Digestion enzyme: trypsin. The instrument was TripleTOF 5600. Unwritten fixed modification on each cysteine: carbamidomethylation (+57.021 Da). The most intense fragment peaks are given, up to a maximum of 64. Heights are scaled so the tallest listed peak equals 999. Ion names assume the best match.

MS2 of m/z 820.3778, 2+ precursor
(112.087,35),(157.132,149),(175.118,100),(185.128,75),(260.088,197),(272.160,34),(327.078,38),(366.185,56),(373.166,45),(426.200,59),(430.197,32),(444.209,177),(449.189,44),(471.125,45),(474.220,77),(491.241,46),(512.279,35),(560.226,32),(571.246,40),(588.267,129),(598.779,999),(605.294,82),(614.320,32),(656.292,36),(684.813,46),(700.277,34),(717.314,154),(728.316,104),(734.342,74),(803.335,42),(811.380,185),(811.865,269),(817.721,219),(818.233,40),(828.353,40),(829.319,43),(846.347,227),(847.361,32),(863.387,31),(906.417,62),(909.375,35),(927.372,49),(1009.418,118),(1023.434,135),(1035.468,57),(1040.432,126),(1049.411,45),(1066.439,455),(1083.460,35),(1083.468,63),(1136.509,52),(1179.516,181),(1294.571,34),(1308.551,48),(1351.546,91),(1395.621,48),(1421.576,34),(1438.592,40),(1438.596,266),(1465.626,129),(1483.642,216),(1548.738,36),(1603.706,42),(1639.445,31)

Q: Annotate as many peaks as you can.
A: 175.118 (y1), 491.241 (y3), 605.294 (y4), 734.342 (y5), 863.387 (y6), 1083.460 (y8), 598.779 (y9^2+), 656.292 (y10^2+), 684.813 (y11^2+), 728.316 (y12^2+), 185.128 (b2), 272.160 (b3), 444.209 (b5), 614.320 (b7), 906.417 (b9), 1035.468 (b10), 1465.626 (b13), 474.220 (y3-NH3), 588.267 (y4-NH3), 717.314 (y5-NH3), 846.347 (y6-NH3), 1009.418 (y7-NH3), 1066.439 (y8-NH3), 1179.516 (y9-NH3), 1294.571 (y10-NH3), 1351.546 (y11-NH3), 1438.596 (y12-NH3), 426.200 (b5-H2O), 157.132 (a2), 811.380 (precursor-H2O^2+), 811.865 (precursor-NH3^2+), 260.088 (internal SGD), 560.226 (internal ENCR), 112.087 (R-NH3 immonium)

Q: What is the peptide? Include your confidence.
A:
#1 ALSGDLGYEENCRR: 99%